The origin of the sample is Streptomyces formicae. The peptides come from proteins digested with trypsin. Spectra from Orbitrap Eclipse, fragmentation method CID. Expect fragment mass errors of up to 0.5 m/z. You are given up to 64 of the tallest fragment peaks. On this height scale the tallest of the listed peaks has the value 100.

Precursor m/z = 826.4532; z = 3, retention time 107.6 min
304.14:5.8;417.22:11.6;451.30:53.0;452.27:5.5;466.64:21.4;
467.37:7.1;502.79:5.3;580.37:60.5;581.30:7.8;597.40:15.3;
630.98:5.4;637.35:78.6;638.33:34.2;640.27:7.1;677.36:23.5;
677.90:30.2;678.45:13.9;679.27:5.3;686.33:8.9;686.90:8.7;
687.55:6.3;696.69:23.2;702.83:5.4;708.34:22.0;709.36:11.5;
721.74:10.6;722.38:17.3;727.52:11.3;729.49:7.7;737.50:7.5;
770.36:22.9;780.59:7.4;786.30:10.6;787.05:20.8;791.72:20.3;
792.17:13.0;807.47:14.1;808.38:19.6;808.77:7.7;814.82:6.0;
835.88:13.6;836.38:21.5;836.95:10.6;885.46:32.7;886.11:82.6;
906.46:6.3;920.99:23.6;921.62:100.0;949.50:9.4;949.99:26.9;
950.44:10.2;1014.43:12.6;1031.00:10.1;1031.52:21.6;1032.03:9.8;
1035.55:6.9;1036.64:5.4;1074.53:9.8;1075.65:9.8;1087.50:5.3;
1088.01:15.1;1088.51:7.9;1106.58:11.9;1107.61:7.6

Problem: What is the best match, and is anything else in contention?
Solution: (+304.21)-ILVVDDDPTVAEVVAGYLER - confident, 99%

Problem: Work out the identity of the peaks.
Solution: y2 (304.14), y3 (417.22), y4 (580.37), y4 iso1 (581.30), y5 (637.35), y5 iso1 (638.33), b10-H2O++ (677.36), b10++ (686.33), y6 (708.34), y6 iso1 (709.36), b11++ (722.38), b4 (729.49), y7 (807.47), b13++ (836.38), b14++ (885.46), y8 (906.46), b15++ (920.99), b16++ (949.99), b17++ (1031.52), y9 (1035.55), y9 iso1 (1036.64), b7 (1074.53), b18++ (1088.01), y10-H2O (1088.51), y10 (1106.58), y10 iso1 (1107.61)

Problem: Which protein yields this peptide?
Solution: Putative response regulator (KY5_2830c, A0A291Q8G8), residues 26 to 45.

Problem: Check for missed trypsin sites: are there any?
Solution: Zero.